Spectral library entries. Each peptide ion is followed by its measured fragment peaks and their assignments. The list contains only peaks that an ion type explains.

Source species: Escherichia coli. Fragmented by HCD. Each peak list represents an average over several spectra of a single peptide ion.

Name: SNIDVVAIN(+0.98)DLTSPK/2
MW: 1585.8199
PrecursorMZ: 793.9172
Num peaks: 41
129.102 31 y1-H2O
130.086 9 y1-NH3
143.118 5 internal VA-CO
147.113 18 y1
157.097 13 internal SP-CO
171.113 7 internal VA
185.056 9 b2-NH3
185.092 5 internal SP
187.108 7 internal DV-CO
200.139 5 internal NI-CO
202.082 100 b2
215.102 11 internal DV
228.134 7 internal NI
244.165 22 y2
287.171 6 a3
314.170 9 y3-NH3
315.166 17 b3
328.187 7 internal IDV
331.197 21 y3
343.160 8 internal NID
385.208 7 internal DVVA
412.181 7 b4-H2O
413.165 16 b4-NH3
430.192 44 b4
432.245 11 y4
501.271 9 a5
511.251 8 b5-H2O
512.233 10 b5-NH3
529.261 25 b5
545.331 19 y5
611.302 6 b6-NH3
628.331 8 b6
660.357 29 y6
661.349 11 y6 isotope
699.369 7 b7
775.383 81 y7
888.466 50 y8
959.506 98 y9
1058.572 70 y10
1157.638 16 y11
1272.669 23 y12
Match confidence: 99%

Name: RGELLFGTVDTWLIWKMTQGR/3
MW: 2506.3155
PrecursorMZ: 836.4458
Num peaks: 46
101.071 5 imm(Q)
102.054 5 imm(E)
120.080 20 imm(F)
159.091 100 imm(W)
173.127 2 internal TV-CO
175.119 6 y1
183.113 2 internal TV-H2O
199.073 2 internal DT-H2O
201.124 4 internal TV
215.139 7 internal EL-CO
217.081 4 internal DT
232.139 2 y2
243.134 5 internal EL
288.135 4 y5-NH3 2+
315.181 6 internal WK
360.194 3 y3
401.215 3 internal TWL
403.160 2 internal DTW
456.255 3 b4
461.246 13 y4
569.342 10 b5
570.336 2 b5 isotope
592.286 42 y5
716.408 10 b6
717.420 3 b6 isotope
720.381 44 y6
773.430 5 b7
856.466 4 b8-H2O
874.482 12 b8
875.471 5 b8 isotope
906.459 78 y7
973.549 7 b9
1019.544 48 y8
1088.569 24 b10
1132.629 24 y9
1161.630 3 a11
1171.610 12 b11-H2O
1189.619 42 b11
1318.708 7 y10
1375.700 20 b12
1419.759 4 y11
1460.779 4 a13
1461.784 5 a13 isotope
1488.778 19 b13
1573.892 5 a14
1601.867 14 b14
Match confidence: 99%

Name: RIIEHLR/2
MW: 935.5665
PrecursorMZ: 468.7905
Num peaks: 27
84.045 13 imm(E-H2O)
86.097 50 imm(L/I)
102.055 7 imm(E)
110.072 100 imm(H)
112.087 12 imm(R-NH3)
157.108 9 y1-H2O
158.092 8 y1-NH3
175.119 59 y1
271.176 4 y2-NH3
288.203 6 y2
316.679 2 b5-NH3 2+
325.193 12 b5 2+
381.735 3 b6 2+
425.262 10 y3
459.785 3 precursor-H2O 2+
460.277 40 precursor-NH3 2+
484.324 3 a4
495.292 3 b4-NH3
512.319 13 b4
554.305 4 y4
621.383 3 a5
632.352 3 b5-NH3
649.379 13 b5
667.388 9 y5
734.467 8 a6
762.463 7 b6
780.473 10 y6
Match confidence: 99%

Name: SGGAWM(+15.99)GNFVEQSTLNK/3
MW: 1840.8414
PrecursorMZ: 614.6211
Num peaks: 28
120.079 50 imm(F)
129.101 37 y1-H2O
130.085 11 y1-NH3
145.059 11 b2
147.111 12 y1
159.090 8 imm(W)
202.080 20 b3
244.128 11 y2-NH3
261.153 33 y2
273.117 15 b4
441.181 7 b5-H2O
459.193 9 b5
475.283 13 y4
542.233 7 b6-CH4SO
562.314 43 y5
606.231 16 b6
672.365 8 y6-H2O
673.342 20 y6-NH3
690.372 33 y6
760.268 20 b8-NH3
777.294 22 b8
801.401 25 y7-H2O
819.411 100 y7
860.360 8 b9-CH4SO
907.334 22 b9-NH3
918.487 26 y8
924.356 40 b9
925.372 13 b9 isotope
Match confidence: 99%